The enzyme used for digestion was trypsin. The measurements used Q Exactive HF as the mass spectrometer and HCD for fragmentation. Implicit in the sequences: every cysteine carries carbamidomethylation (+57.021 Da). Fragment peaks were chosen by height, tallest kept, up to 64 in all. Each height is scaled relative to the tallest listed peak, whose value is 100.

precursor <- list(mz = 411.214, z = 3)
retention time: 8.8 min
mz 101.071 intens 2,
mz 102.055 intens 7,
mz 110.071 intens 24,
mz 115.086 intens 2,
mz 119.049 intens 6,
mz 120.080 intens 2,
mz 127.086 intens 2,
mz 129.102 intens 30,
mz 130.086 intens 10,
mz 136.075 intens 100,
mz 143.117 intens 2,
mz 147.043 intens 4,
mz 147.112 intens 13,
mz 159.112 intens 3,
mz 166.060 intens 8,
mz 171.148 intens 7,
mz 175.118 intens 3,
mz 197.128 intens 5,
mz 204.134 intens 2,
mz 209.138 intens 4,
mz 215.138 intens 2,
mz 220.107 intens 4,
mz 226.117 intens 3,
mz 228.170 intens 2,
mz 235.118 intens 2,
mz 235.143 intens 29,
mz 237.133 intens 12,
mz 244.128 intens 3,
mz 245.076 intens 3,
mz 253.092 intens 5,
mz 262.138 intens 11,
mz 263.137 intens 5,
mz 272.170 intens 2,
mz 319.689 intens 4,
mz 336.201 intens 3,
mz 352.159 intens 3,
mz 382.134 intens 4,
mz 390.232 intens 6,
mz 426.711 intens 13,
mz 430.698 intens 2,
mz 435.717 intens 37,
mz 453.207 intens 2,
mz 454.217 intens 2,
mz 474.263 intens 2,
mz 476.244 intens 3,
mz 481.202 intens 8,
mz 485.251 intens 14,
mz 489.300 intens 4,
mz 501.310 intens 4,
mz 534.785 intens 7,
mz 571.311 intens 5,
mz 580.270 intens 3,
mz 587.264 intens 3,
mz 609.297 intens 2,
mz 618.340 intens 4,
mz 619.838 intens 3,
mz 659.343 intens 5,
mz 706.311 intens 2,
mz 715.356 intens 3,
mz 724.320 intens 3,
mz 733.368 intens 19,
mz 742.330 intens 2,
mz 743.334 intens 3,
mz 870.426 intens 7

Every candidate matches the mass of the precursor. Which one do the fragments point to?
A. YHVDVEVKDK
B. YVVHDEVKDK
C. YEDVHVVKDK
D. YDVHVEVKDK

B, that is, YVVHDEVKDK. The b and y ion matches total 7 for A, 12 for B, 6 for C and 7 for D.

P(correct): 0.99
Fragment ions: {"147.112": "y1", "262.138": "y2", "390.232": "y3", "489.300": "y4", "618.340": "y5", "733.368": "y6", "870.426": "y7", "435.717": "y7^2+", "485.251": "y8^2+", "534.785": "y9^2+", "263.137": "b2", "743.334": "b6", "129.102": "y1-H2O", "130.086": "y1-NH3", "244.128": "y2-H2O", "715.356": "y6-H2O", "426.711": "y7-H2O^2+", "476.244": "y8-H2O^2+", "235.143": "a2", "209.138": "int(VH-CO)", "228.170": "int(VK)", "237.133": "int(VH)", "245.076": "int(DE)", "253.092": "int(HD)", "336.201": "int(VVH)", "352.159": "int(VHD)", "382.134": "int(HDE)", "481.202": "int(VHDE)", "102.055": "Imm-E", "110.071": "Imm-H", "136.075": "Imm-Y"}